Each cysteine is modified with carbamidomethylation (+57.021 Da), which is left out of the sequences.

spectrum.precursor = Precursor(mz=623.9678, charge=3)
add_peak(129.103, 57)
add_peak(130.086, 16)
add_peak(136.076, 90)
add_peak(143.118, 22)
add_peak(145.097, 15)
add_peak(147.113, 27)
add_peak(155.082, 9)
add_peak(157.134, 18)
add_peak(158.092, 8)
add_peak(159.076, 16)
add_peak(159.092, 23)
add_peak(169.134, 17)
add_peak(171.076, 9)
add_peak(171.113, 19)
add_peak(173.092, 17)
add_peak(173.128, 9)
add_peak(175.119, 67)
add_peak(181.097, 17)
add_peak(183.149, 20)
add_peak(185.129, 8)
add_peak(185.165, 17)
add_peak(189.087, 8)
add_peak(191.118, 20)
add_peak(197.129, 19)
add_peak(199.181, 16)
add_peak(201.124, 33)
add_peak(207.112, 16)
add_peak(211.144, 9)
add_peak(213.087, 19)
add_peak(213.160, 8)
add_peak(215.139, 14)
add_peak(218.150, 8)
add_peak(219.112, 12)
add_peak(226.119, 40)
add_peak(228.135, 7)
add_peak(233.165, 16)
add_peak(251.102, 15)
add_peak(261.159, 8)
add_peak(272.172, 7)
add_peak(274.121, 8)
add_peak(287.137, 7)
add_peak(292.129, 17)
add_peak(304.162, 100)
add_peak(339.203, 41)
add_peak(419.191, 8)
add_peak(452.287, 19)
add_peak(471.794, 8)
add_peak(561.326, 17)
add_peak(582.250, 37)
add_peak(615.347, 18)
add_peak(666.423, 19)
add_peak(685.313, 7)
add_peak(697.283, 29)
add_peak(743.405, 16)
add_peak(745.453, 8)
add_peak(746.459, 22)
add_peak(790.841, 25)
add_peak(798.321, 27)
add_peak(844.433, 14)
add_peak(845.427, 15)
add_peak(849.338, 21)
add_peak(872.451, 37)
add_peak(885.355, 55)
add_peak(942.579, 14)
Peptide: LPQIYQELSTDYDER 99%
Error: +1.3 ppm
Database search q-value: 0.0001
Neutral mass: 1868.882 Da
Order taken from the database: L1-P2
Peak annotations:
* 175.119 = y1
* 304.162 = y2
* 419.191 = y3
* 582.250 = y4
* 697.283 = y5
* 798.321 = y6
* 885.355 = y7
* 211.144 = b2
* 339.203 = b3
* 452.287 = b4
* 615.347 = b5
* 743.405 = b6
* 872.451 = b7
* 158.092 = y1-17
* 287.137 = y2-17
* 183.149 = a2
* 171.076 = internal ST-18
* 173.128 = internal LS-28
* 189.087 = internal ST
* 201.124 = internal LS
* 226.119 = internal PQ
* 292.129 = internal YQ
* 136.076 = imm Y

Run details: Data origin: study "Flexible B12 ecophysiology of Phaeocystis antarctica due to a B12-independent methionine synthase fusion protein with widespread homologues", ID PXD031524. Species sampled: Phaeocystis antarctica. Enzymatic digestion was performed using trypsin. The mass spectrometer was Q Exactive.